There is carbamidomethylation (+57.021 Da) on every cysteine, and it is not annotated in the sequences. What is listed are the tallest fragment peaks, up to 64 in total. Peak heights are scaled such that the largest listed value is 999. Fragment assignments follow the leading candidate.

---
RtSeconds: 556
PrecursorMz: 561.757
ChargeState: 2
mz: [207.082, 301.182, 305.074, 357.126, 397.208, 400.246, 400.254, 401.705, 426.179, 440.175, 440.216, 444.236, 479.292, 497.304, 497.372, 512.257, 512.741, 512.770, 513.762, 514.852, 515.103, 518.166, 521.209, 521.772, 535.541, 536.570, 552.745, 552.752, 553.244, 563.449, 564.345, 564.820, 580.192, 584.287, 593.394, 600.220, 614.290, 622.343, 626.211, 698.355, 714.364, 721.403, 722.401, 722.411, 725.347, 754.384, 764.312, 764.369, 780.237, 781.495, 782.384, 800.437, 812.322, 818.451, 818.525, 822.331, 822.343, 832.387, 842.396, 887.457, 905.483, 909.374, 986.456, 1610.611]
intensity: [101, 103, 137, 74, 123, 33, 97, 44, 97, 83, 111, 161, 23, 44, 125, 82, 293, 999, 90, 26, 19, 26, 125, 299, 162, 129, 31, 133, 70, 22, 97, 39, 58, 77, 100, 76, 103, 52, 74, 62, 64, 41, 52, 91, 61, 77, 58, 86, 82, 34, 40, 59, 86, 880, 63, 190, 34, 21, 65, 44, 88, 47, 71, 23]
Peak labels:
301.18 y(3) +GPK
400.25 y(4) +V
497.30 y(5) +P
721.40 y(7) +SH
818.45 y(8) +P
626.21 b(5)
822.33 b(7) +PV
440.18 b(8)^2 +G
800.44 y(8)-H2O
887.46 y(9)-H3PO4
444.24 y(9)-H3PO4^2
512.77 p-H3PO4^2
552.75 p-H2O^2
553.24 p-NH3^2
ID: HS[+79.9663]PSHPVGPK
Reliability: almost certain
Runners-up: none in contention
Modified residues: phosphorylation on S2
Calculated monoisotopic mass: 1121.5019 Da
Share of listed intensity explained: 43%
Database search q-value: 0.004
Protein match: Trinucleotide repeat-containing gene 6B protein (TNRC6B, Q9UPQ9)
Position in protein: 1335-1344
Species: Homo sapiens

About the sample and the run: Taxon: Homo sapiens. Conditions of this sample: strain: HEK293T; material: cell lysate; extract: TiO2 phosphopeptide enrichment. Enzyme used for proteolysis: trypsin.